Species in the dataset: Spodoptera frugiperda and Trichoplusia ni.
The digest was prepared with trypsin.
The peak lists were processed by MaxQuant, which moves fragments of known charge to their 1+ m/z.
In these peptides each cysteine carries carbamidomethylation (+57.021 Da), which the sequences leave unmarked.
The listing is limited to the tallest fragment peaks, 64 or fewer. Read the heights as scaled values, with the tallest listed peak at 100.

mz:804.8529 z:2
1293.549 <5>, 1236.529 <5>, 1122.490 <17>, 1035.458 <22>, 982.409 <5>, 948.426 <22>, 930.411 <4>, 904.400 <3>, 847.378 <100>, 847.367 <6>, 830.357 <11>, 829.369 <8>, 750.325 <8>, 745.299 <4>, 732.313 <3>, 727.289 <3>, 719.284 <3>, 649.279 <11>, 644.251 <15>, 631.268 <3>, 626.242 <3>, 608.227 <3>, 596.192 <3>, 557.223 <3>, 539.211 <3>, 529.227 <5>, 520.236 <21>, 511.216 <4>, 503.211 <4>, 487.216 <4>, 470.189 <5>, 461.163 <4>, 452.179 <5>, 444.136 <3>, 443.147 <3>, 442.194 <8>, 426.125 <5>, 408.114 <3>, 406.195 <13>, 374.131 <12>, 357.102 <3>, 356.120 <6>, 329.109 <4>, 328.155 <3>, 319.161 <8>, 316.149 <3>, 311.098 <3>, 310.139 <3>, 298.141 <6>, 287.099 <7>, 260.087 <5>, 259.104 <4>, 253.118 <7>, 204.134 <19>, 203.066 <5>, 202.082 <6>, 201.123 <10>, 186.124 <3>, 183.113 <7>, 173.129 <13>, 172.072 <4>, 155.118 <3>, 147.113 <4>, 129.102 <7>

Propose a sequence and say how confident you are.
LSN[+0.9840]GNSSTPTENSDGK
Confidence: confident

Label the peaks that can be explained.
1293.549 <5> [y13], 1236.529 <5> [y12], 1122.490 <17> [y11], 1035.458 <22> [y10], 982.409 <5> [none], 948.426 <22> [y9], 930.411 <4> [y9-H2O], 904.400 <3> [none], 847.378 <100> [y8], 847.367 <6> [none], 830.357 <11> [y8-NH3], 829.369 <8> [y8-H2O], 750.325 <8> [y7], 745.299 <4> [b8-NH3], 732.313 <3> [y7-H2O], 727.289 <3> [none], 719.284 <3> [none], 649.279 <11> [y6], 644.251 <15> [b7-NH3], 631.268 <3> [y6-H2O], 626.242 <3> [none], 608.227 <3> [none], 596.192 <3> [none], 557.223 <3> [b6-NH3], 539.211 <3> [none], 529.227 <5> [int(PTENS)], 520.236 <21> [y5], 511.216 <4> [none], 503.211 <4> [y5-NH3], 487.216 <4> [b5], 470.189 <5> [b5-NH3], 461.163 <4> [none], 452.179 <5> [none], 444.136 <3> [none], 443.147 <3> [none], 442.194 <8> [int(PTEN)], 426.125 <5> [none], 408.114 <3> [none], 406.195 <13> [y4], 374.131 <12> [int(SN[+0.9840]GN)], 357.102 <3> [none], 356.120 <6> [none], 329.109 <4> [none], 328.155 <3> [none], 319.161 <8> [y3], 316.149 <3> [b3], 311.098 <3> [none], 310.139 <3> [none], 298.141 <6> [b3-H2O], 287.099 <7> [int(N[+0.9840]GN)], 260.087 <5> [int(SN[+0.9840]G)], 259.104 <4> [int(GNS)], 253.118 <7> [none], 204.134 <19> [y2], 203.066 <5> [int(SN[+0.9840])], 202.082 <6> [int(NS)], 201.123 <10> [b2], 186.124 <3> [y2-H2O], 183.113 <7> [b2-H2O], 173.129 <13> [a2], 172.072 <4> [int(GN)], 155.118 <3> [none], 147.113 <4> [y1], 129.102 <7> [y1-H2O]

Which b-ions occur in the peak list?
b2, b3 and b5.